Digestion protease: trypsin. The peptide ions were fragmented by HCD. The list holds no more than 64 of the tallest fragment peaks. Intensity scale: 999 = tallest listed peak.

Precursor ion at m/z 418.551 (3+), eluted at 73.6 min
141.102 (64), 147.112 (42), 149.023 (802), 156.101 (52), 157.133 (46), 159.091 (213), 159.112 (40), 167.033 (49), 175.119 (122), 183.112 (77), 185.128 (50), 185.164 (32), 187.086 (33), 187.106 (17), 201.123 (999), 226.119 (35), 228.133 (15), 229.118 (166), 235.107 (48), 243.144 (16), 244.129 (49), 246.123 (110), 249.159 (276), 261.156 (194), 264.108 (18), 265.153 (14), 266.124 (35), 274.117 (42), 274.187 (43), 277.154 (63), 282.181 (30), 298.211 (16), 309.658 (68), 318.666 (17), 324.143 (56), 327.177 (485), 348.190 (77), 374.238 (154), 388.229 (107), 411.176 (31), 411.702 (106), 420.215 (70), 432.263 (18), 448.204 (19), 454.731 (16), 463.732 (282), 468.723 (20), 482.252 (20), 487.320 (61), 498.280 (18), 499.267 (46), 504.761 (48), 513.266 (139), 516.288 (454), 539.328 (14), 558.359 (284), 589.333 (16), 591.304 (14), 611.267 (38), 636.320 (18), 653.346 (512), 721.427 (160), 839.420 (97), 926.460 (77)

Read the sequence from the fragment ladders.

For the precursor at m/z 418.551 in charge state 3+, the neutral mass is 1252.631 Da.

y ladder as read from the C-terminus, with water plus a proton (19.018) as the base:
y1 175.119: +156.101 = R
y2 274.187: +99.068 = V
y3 388.229: +114.042 = N
y4 516.288: +128.059 = Q
y5 653.346: +137.058 = H
y6 839.420: +186.074 = W
y7 926.460: +87.040 = S
What is left from the last y ion to MH+: 327.18 = a gap (residues unknown)

What the steps support is <327.18>SWHQNVR; they leave the rest open.

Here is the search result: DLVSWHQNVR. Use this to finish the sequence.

327.18 Da is DLV, whose residues add up to 327.179.
Total: 1252.631 Da calculated, 1252.631 Da from the precursor.

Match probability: 99%
Peak assignments: 175.119 (y1), 274.187 (y2), 388.229 (y3), 516.288 (y4), 653.346 (y5), 327.177 (y5(2+)), 839.420 (y6), 420.215 (y6(2+)), 926.460 (y7), 463.732 (y7(2+)), 513.266 (y8(2+)), 229.118 (b2), 498.280 (y4-H2O), 636.320 (y5-NH3), 318.666 (y5-NH3(2+)), 411.702 (y6-NH3(2+)), 454.731 (y7-H2O(2+)), 201.123 (a2), 159.112 (internal-VS-CO), 187.106 (internal-VS), 246.123 (internal-SW-CO), 266.124 (internal-HQ), 274.117 (internal-SW), 324.143 (internal-WH), 411.176 (internal-SWH), 159.091 (immonium W)